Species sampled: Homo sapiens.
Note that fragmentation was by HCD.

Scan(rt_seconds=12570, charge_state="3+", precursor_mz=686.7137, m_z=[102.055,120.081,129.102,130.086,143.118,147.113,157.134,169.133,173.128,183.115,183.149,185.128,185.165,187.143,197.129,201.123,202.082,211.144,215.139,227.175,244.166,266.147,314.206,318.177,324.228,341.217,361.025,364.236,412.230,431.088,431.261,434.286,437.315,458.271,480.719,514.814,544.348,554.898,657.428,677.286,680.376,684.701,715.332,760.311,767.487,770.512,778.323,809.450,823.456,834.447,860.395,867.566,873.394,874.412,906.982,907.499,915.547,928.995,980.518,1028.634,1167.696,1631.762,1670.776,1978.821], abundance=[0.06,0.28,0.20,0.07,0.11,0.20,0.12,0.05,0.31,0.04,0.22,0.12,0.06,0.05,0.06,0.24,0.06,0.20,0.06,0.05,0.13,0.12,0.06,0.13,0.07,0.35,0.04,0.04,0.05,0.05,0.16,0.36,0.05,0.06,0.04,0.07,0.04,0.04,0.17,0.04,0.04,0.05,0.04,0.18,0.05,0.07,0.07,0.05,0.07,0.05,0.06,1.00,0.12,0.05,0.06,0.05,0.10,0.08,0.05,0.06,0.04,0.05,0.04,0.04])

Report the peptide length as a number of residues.
Length: 19 residues.

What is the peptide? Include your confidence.
ALM(ox)TDETISNVPILILGNK (99%)

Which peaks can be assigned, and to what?
102.055 [imm(E)], 129.102 [y1-H2O], 130.086 [y1-NH3], 147.113 [y1], 157.134 [a2], 169.133 [internal VP-CO], 173.128 [internal IS-CO], 183.115 [internal IS-H2O], 183.149 [internal PI-CO], 185.128 [b2], 187.143 [internal TI-CO], 197.129 [internal VP], 201.123 [internal IS], 202.082 [internal SN], 211.144 [internal PI], 215.139 [internal TI], 227.175 [internal IL], 318.177 [y3], 324.228 [internal PIL], 431.261 [y4], 434.286 [y8^2+], 437.315 [internal PILI], 544.348 [y5], 657.428 [y6], 677.286 [b6], 760.311 [b7-H2O], 770.512 [y7], 778.323 [b7], 867.566 [y8], 873.394 [b8-H2O], 928.995 [y17-NH3^2+]